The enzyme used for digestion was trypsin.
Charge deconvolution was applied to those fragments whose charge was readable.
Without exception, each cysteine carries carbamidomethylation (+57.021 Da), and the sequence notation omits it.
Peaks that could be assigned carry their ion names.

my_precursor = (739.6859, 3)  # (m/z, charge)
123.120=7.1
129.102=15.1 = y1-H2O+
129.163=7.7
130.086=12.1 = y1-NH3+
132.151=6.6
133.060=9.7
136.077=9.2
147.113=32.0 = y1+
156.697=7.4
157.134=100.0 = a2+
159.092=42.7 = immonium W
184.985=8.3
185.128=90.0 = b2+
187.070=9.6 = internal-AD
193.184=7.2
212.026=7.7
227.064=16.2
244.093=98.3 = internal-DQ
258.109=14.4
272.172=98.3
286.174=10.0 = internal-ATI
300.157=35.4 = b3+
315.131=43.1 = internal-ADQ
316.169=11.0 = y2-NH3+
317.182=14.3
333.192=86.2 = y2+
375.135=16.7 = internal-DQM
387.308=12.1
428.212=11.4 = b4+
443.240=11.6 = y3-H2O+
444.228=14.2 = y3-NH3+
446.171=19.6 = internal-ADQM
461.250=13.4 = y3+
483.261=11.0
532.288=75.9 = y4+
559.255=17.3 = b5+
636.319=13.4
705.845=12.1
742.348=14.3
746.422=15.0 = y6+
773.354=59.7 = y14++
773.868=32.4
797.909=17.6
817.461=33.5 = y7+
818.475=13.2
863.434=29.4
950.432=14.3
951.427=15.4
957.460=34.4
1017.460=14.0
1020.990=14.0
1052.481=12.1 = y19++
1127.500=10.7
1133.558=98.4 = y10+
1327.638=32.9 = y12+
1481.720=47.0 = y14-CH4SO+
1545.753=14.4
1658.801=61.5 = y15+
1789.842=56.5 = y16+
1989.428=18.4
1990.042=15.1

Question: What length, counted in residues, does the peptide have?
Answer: 20 residues long.

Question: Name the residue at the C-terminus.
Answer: Residue: lysine (K).

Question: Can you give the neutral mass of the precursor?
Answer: Neutral mass = 3 × (m/z − 1.00728) = 2216.036 Da.

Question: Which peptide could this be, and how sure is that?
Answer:
* IADQMIAM(+15.99)GHSDNATIAQWK [high]

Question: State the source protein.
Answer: Spectrin beta chain, non-erythrocytic 2 (LOC118267743, A0A9R0DMT1, Spodoptera frugiperda), residues 1761 to 1780; the same sequence is also encoded elsewhere (other genes: 2).

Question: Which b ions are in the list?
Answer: b2, b3, b4 and b5.

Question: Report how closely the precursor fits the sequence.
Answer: With a calculated m/z of 739.6858, the error comes to +0.2 ppm.

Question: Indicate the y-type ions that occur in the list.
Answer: y1, y2, y3, y4, y6, y7, y10, y12, y14, y15, y16 and y19.